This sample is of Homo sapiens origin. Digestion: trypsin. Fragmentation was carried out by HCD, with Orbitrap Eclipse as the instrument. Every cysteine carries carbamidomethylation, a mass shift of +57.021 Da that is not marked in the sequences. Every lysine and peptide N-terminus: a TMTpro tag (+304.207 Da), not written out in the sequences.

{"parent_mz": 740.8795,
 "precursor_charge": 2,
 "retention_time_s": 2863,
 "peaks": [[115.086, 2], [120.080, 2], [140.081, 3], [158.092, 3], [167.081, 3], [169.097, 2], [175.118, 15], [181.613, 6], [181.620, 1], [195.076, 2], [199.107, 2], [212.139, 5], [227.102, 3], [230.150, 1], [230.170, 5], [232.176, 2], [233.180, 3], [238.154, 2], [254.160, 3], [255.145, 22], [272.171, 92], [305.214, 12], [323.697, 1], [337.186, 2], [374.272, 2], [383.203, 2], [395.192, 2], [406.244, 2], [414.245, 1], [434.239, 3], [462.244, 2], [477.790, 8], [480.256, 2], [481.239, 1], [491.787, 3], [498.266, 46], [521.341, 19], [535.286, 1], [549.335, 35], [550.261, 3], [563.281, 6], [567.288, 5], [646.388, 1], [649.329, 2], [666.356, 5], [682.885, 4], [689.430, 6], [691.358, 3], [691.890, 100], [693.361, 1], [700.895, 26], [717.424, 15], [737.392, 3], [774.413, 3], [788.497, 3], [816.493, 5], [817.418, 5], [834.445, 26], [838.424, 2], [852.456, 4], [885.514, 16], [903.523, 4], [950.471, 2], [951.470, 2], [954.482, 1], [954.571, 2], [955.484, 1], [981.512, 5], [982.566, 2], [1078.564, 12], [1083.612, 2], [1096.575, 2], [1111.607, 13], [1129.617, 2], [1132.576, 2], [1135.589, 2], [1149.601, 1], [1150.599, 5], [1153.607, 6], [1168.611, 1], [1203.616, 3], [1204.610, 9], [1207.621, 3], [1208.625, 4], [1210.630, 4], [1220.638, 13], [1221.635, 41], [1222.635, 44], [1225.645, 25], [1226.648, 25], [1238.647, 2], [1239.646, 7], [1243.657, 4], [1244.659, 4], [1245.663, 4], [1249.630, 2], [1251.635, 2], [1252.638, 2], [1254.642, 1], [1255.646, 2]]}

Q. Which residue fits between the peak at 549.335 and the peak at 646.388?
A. A gap of 97.053 fits proline (P), residue mass 97.053.

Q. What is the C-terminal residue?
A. Arginine, symbol R.

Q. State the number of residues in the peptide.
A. Peptide length = 10 residues.

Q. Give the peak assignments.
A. y1 +R at 175.118; y2 +P at 272.171; y4 +PE at 498.266; b2 +PF at 549.335; b3 +P at 646.388; b4 +A at 717.424; b5 +V at 816.493; y1-NH3 at 158.092; y2-H2O at 254.160; y2-NH3 at 255.145; y3-H2O at 383.203; y4-H2O at 480.256; y4-NH3 at 481.239; y5-H3PO4 at 567.288; y6-H3PO4 at 666.356; y7-H3PO4 at 737.392; y8-H3PO4 at 834.445; y9-H3PO4 at 981.512; b6-H3PO4 at 885.514; b7-H3PO4 at 982.566; b8-H3PO4 at 1111.607; a1 at 374.272; a2 at 521.341; a4 at 689.430; a5 at 788.497; prec-H3PO4^2 at 691.890; PA internal at 169.097; PE-CO internal at 199.107; PE internal at 227.102; imm(F) at 120.080; intact tag at 305.214

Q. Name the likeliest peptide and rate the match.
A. PFPAVS[+79.9663]PEPR
Match confidence: 99%
Alternatives: -

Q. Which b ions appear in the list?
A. b2, b3, b4 and b5.

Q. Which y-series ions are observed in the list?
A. y1, y2 and y4.